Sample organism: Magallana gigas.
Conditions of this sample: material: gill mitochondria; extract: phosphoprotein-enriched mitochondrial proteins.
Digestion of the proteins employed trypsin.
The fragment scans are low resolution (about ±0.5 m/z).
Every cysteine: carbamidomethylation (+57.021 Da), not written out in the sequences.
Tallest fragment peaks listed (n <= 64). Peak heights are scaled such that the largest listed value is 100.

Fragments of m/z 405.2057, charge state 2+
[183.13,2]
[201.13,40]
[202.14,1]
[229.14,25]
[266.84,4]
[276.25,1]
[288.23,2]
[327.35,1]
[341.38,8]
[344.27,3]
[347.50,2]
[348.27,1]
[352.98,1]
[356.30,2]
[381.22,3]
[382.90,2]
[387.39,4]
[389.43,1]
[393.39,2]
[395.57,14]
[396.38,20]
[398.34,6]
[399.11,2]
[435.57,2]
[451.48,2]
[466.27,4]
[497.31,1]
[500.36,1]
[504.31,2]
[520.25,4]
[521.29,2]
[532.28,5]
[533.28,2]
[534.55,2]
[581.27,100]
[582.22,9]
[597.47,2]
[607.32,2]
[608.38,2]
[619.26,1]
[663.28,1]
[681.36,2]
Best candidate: DIDAFTK - probable; or DLDFATK - unlikely
Different peptides fit this precursor.
PTMs: none
Intensity explained: 69%
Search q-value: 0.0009
Order not fixed by the main ion series: D1-I2, A4-K7
Labelled peaks for the first candidate: 201.13 -> a2+, 229.14 -> b2+, 344.27 -> b3+, 396.38 -> precursor-H2O++, 466.27 -> y4+, 581.27 -> y5+, 582.22 -> y5+ iso1